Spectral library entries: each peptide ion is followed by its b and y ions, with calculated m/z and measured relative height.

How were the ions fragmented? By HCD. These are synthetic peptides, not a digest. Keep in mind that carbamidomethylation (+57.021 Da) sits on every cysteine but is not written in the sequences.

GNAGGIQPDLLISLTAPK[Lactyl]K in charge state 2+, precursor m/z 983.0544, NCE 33
147.1128|635 y1
172.0717|1304 b2
243.1088|909 b3
300.1302|736 b4
347.2289|1142 y2
357.1517|1188 b5
444.2816|9999 y3
470.2358|1138 b6
515.3188|2580 y4
598.2944|491 b7
616.3665|1804 y5
729.4505|1100 y6
816.4825|3796 y7
923.4581|185 b10
929.5666|1719 y8
1036.5422|156 b11
1042.6506|1115 y9
1155.7347|654 y10
1270.7617|357 y11
1367.8145|7699 y12
1495.8730|976 y13

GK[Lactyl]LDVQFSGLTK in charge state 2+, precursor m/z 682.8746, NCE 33
147.1128|563 y1
248.1605|1439 y2
258.1448|9999 b2
361.2445|287 y3
371.2289|1514 b3
418.2660|1582 y4
440.2504|135 y8^2
486.2558|713 b4
505.2980|2357 y5
585.3243|239 b5
652.3665|2597 y6
654.3639|184 y11^2
713.3828|123 b6
780.4250|2190 y7
860.4512|347 b7
879.4935|2619 y8
994.5204|5903 y9
1004.5048|118 b9
1107.6045|6713 y10
1117.5887|122 b10

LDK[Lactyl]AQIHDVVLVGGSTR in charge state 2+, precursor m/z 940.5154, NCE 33
175.1190|2315 y1
229.1183|1051 b2
276.1666|648 y2
363.1987|515 y3
420.2201|1164 y4
477.2416|9999 y5
576.3100|4919 y6
689.3940|7226 y7
741.4141|1966 b6
788.4625|6865 y8
826.4600|108 y15^2
878.4730|291 b7

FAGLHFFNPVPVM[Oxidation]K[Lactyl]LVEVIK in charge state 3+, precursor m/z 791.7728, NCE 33
147.1128|1974 y1
219.1128|770 b2
276.1343|929 b3
467.7321|1506 b8^2
516.2585|1083 b9^2
526.2772|1372 b5
622.3702|1760 y10^2
673.3456|1167 b6
700.4603|1124 y6
820.4141|1642 b7
934.4570|9999 b8
1130.5781|1640 b10
1243.7330|6987 y10

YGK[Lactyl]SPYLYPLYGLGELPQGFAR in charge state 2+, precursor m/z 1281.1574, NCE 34
175.1190|864 y1
246.1561|232 y2
393.2245|136 y3
421.2082|2141 b3
450.2459|539 y4
508.2402|669 b4
605.2930|308 b5
675.3573|2661 y6
788.4413|1527 y7
881.4404|271 b7
917.4839|202 y8
974.5054|1510 y9
1044.5037|251 b8
1087.5895|415 y10
1144.6110|2229 y11
1307.6743|1175 y12
1420.7583|491 y13
1517.8110|9999 y14
1680.8744|2229 y15
1793.9585|693 y16

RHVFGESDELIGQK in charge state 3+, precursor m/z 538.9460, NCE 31
147.1128|3784 y1
147.5873|475 b2^2
197.1215|2401 b3^2
223.1421|248 y4^2
270.6557|1443 b4^2
275.1714|941 y2
279.6841|87 y5^2
294.1673|6161 b2
299.1664|2639 b5^2
332.1928|8627 y3
344.2054|112 y6^2
363.6877|4004 b6^2
393.2357|9999 b3
401.7189|45 y7^2
407.2037|757 b7^2
445.2349|211 y8^2
445.2769|6137 y4
464.7172|3567 b8^2
509.7562|86 y9^2
529.2385|2805 b9^2
540.3041|3191 b4
558.3610|3125 y5
585.7805|534 b10^2
597.3256|3261 b5
611.8011|121 y11^2
642.3226|155 b11^2
687.4036|3044 y6
726.3682|4145 b6
734.8626|41 b13^2
802.4305|2822 y7
813.4002|943 b7
889.4625|4223 y8
928.4272|1844 b8
1018.5051|966 y9
1057.4697|3515 b9
1075.5266|3235 y10
1170.5538|1054 b10
1222.5950|605 y11
1283.6378|17 b11

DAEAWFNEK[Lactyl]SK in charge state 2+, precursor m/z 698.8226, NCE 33
147.1128|1843 y1
187.0713|8134 b2
234.1448|1016 y2
316.1139|8529 b3
387.1510|2539 b4
434.2609|3071 y3
563.3035|1825 y4
573.2303|467 b5
677.3464|4946 y5
824.4149|9999 y6
1010.4942|7734 y7
1081.5312|4216 y8
1210.5739|801 y9

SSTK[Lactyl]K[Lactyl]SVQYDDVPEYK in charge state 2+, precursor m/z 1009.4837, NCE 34
147.1128|736 y1
310.1761|2995 y2
536.2715|9999 y4
635.3399|1525 y5
1028.4572|1412 y8
1156.5157|766 y9
1342.6161|1916 y11
1542.7322|1409 y12

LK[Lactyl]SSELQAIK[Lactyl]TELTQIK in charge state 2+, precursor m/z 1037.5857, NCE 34
147.1128|3447 y1
260.1969|2656 y2
314.2074|9999 b2
388.2554|1493 y3
401.2395|4309 b3
489.3031|4831 y4
602.3872|2394 y5
617.3141|3076 b5
731.4298|2265 y6
832.4775|4448 y7
929.4938|1903 b8
1032.5935|8422 y8
1145.6776|3984 y9
1216.7147|6083 y10
1344.7733|3291 y11
1457.8574|2925 y12
1760.9640|3859 y15

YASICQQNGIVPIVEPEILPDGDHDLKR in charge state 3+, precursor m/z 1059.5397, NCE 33
175.1190|802 y1
235.1077|1016 b2
303.2139|129 y2
322.1397|1072 b3
334.6956|172 y5^2
416.2980|1327 y3
420.7198|570 y7^2
435.2238|130 b4
478.2332|200 y8^2
526.7596|2201 y9^2
531.3250|303 y4
583.3016|779 y10^2
595.2545|97 b5
639.8437|236 y11^2
668.3839|3025 y5
704.3650|96 y12^2
723.3130|210 b6
752.8914|2026 y13^2
783.4108|197 y6
817.4127|112 y14^2
840.4323|3276 y7
851.3716|327 b7
866.9468|366 y15^2
923.4889|67 y16^2
955.4592|582 y8
965.4146|221 b8
972.0153|1953 y17^2
1021.5495|518 y18^2
1022.4360|925 b9
1052.5120|9999 y9
1106.6023|162 y20^2
1135.5200|922 b10
1163.6237|79 y21^2
1165.5961|2605 y10
1227.6530|147 y22^2
1234.5885|1426 b11
1278.6801|1031 y11
1291.6823|71 y23^2
1331.6412|131 b12
1371.6976|228 y24^2
1407.7227|368 y12
1444.7253|169 b13
1501.7500|2110 b27^2
1504.7754|5371 y13
1633.8180|954 y14
1672.8363|104 b15
1732.8865|511 y15
1845.9705|82 y16
1943.0233|1047 y17

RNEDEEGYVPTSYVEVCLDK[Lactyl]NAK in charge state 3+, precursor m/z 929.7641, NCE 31
147.1128|1159 y1
218.1499|796 y2
322.6353|121 b5^2
332.1928|2059 y3
387.1566|192 b6^2
400.1939|738 b3
415.6674|181 b7^2
497.1991|646 b8^2
515.2208|965 b4
532.3090|2225 y4
546.7333|684 b9^2
644.2634|222 b5
647.3359|2187 y5
689.2995|215 b12^2
760.4199|1350 y6
770.8312|18 b13^2
773.3060|499 b6
799.8901|42 y13^2
830.3275|2300 b7
884.8867|107 b15^2
920.4506|71 y7
934.4209|137 b16^2
993.3908|4614 b8
1092.4592|9999 b9
1148.5616|69 y9
1290.5597|437 b11
1321.0897|118 b22^2
1377.5917|607 b12
1410.6934|24 y11
1540.6550|730 b13
1639.7235|64 b14
1768.7660|61 b15

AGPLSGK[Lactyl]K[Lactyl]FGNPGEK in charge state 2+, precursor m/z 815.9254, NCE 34
129.0659|114 b2
147.1128|976 y1
226.1186|5009 b3
276.1554|527 y2
333.1768|748 y3
339.2027|373 b4
426.2347|690 b5
430.2296|9999 y4
544.2725|1082 y5
574.8010|258 y9^2
601.2940|3139 y6
603.3117|139 y10^2
646.8277|144 y11^2
683.3723|451 b7
748.3624|3918 y7
751.8961|1446 y13^2
780.4069|253 y14^2
883.4883|261 b8
948.4785|3264 y8
1030.5568|235 b9
1148.5946|1395 y9
1201.6212|186 b11
1205.6161|4145 y10
1292.6481|6659 y11
1405.7322|747 y12
1502.7849|138 y13

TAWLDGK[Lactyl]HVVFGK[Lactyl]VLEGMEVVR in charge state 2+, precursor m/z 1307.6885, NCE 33
173.0921|1240 b2
175.1190|6464 y1
359.1714|1846 b3
690.3604|2369 y6
844.4199|1504 b7
932.4870|1769 y8
981.4789|4790 b8
1031.5554|2639 y9
1080.5472|3747 b9
1128.6064|1417 y19^2
1179.6157|1998 b10
1288.6930|4809 y11
1435.7614|5707 y12
1534.8298|9999 y13
1633.8982|3232 y14